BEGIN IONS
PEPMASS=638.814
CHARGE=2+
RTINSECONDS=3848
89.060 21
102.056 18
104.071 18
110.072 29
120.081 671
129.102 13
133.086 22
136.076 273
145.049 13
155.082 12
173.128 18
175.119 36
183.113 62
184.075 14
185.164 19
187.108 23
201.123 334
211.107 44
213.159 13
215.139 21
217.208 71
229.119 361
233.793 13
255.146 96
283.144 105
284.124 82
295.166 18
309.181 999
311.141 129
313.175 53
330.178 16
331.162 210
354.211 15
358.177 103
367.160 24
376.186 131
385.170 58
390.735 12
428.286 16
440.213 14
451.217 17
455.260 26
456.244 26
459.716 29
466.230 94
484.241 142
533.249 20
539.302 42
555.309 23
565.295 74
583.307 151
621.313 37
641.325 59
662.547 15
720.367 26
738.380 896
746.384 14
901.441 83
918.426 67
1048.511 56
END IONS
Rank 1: EVFYPGETVVH, probability 0.99
Protein match: Sigma non-opioid intracellular receptor 1 (SIGMAR1, Q99720) | Location: 144-154 | Organism: Homo sapiens | Order taken from the database: E1-V2, G6-E7, V10-H11
Peak annotations: 102.056 a1; 110.072 immonium H; 120.081 immonium F; 136.076 immonium Y; 155.082 internal PG; 201.123 a2; 211.107 b2-H2O; 229.119 b2; 255.146 y2; 283.144 internal FY-CO; 284.124 internal PGE; 311.141 internal FY; 354.211 y3; 358.177 b3-H2O; 376.186 b3; 385.170 internal PGET; 451.217 y8++; 455.260 y4; 484.241 internal PGETV; 565.295 y10-H2O++; 583.307 internal PGETVV; 641.325 y6; 720.367 y7-H2O; 738.380 y7; 901.441 y8; 1048.511 y9

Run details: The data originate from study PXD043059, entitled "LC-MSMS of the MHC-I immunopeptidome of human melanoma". The biological material was derived from Homo sapiens. Sample details: extract: MHC class I immunoprecipitated peptides. The samples were not digested with a protease. The instrument in this experiment was orbitrap.